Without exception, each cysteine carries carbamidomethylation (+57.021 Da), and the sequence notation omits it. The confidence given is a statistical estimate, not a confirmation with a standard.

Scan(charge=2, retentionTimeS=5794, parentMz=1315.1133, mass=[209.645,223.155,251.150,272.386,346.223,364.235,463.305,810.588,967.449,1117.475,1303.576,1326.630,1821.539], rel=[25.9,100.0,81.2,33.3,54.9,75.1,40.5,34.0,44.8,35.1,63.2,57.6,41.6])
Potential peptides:
1) HIIVACEGSPYVPVHFDASVEDST (tentative)
Labelled peaks:
mz,ion
223.155,a2+
251.150,b2+
346.223,b3-H2O+
364.235,b3+
463.305,b4+
967.449,b9+
1303.576,y12+
1326.630,b12+

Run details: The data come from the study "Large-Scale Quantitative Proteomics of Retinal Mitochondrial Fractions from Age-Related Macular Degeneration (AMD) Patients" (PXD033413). In terms of species, the sample is from Homo sapiens. Recorded for this sample: material: retinal pigment epithelium, organelle-enriched fraction; clinical group: no AMD (Minnesota Grading System stage 1). The sample was digested using trypsin. Spectra from Orbitrap Fusion Lumos.